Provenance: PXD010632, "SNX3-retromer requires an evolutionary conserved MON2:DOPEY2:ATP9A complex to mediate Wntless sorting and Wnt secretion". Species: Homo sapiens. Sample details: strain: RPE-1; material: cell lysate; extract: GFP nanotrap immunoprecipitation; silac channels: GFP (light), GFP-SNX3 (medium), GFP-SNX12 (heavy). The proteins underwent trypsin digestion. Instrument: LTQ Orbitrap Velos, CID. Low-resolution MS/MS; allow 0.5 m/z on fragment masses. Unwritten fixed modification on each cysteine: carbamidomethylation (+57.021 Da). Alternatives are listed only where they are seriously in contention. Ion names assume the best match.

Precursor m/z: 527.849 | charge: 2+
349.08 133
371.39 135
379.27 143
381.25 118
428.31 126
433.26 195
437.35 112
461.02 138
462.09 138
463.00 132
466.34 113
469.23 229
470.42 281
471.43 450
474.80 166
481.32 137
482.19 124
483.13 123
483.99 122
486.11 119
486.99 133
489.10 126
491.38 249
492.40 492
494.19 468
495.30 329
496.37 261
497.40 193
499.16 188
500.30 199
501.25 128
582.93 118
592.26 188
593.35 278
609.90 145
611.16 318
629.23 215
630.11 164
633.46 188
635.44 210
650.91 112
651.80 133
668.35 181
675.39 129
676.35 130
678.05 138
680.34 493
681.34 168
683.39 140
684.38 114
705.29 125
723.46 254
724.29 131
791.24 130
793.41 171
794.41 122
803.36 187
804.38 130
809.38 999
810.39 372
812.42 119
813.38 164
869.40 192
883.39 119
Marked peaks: 381.25 -> y_3 | 494.19 -> y_4 | 593.35 -> y_5 | 680.34 -> y_6 | 809.38 -> y_7 | 471.43 -> y_8++ | 462.09 -> b_4 | 681.34 -> y_6 13C | 810.39 -> y_7 13C
Proposed sequence: IK(+4)ESVIISR(+6) (99%)
Modified residues: a SILAC label on K2 and a heavy SILAC label on R9; Calculated mass: 1053.6791 Da; Explained intensity: 27%; Protein's organism: Homo sapiens; Measured neutral mass: 1053.683 Da; Order taken from the database: I7-R9